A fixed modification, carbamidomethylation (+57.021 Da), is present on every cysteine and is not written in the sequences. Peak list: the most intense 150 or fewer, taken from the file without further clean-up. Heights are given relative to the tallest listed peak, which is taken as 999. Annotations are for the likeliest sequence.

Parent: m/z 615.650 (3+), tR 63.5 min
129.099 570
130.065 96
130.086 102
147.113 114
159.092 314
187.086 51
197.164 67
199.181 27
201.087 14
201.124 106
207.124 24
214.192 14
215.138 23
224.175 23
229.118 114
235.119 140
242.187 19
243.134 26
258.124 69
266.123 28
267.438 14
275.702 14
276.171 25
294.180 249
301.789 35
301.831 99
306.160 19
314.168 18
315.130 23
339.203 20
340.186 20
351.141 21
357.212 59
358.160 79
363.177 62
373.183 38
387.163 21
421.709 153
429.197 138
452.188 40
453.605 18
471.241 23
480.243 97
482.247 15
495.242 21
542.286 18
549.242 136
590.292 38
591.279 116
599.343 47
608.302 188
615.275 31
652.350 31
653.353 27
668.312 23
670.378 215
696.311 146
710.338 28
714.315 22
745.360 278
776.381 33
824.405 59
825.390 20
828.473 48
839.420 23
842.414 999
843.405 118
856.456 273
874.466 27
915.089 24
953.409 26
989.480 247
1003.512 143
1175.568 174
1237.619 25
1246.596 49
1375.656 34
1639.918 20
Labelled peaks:
| m/z | ion |
|---|---|
| 147.113 | y1 |
| 294.180 | y2 |
| 480.243 | y4 |
| 608.302 | y5 |
| 745.360 | y6 |
| 373.183 | y6 2+ |
| 842.414 | y7 |
| 421.709 | y7 2+ |
| 989.480 | y8 |
| 495.242 | y8 2+ |
| 1175.568 | y9 |
| 1246.596 | y10 |
| 1375.656 | y11 |
| 242.187 | b2 |
| 357.212 | b3 |
| 599.343 | b5 |
| 670.378 | b6 |
| 856.456 | b7 |
| 1003.512 | b8 |
| 1237.619 | b10 |
| 776.381 | b13 2+ |
| 130.086 | y1-NH3 |
| 276.171 | y2-H2O |
| 590.292 | y5-H2O |
| 591.279 | y5-NH3 |
| 824.405 | y7-H2O |
| 825.390 | y7-NH3 |
| 224.175 | b2-H2O |
| 339.203 | b3-H2O |
| 340.186 | b3-NH3 |
| 839.420 | b7-NH3 |
| 542.286 | b9-NH3 2+ |
| 214.192 | a2 |
| 201.087 | int EA |
| 201.124 | int LD-CO |
| 207.124 | int PH-CO |
| 215.138 | int LE-CO |
| 229.118 | int LD |
| 235.119 | int PH |
| 243.134 | int LE |
| 258.124 | int AW |
| 266.123 | int HQ |
| 314.168 | int LEA |
| 315.130 | int QGE |
| 358.160 | int DLE |
| 363.177 | int PHQ |
| 387.163 | int EAW |
| 429.197 | int DLEA |
| 452.188 | int HQGE |
| 471.241 | int LDLE |
| 549.242 | int PHQGE |
| 696.311 | int PHQGEF |
| 159.092 | W immonium |
Proposed sequence: KLDLEAWFPHQGEFK (confident, 99%)
Mods: none | Monoisotopic mass: 1843.9257 Da | From protein: serine--tRNA ligase (SMACR_07013, A0A8S8ZA81) | Position in protein: 353-367 | Measured neutral mass: 1843.928 Da | Residues the ladder does not order: K1-L2, G12-E13

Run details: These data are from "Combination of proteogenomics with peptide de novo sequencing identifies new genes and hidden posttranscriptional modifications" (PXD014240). Organism of origin: Sordaria macrospora. Sample conditions: strain: R19027 (wild type); genotype: wild type; genome: PRJNA391581; material: mycelium; time: 7 days; medium: BMM liquid medium; method: trypsin digestion, pH 8. The protease used was trypsin.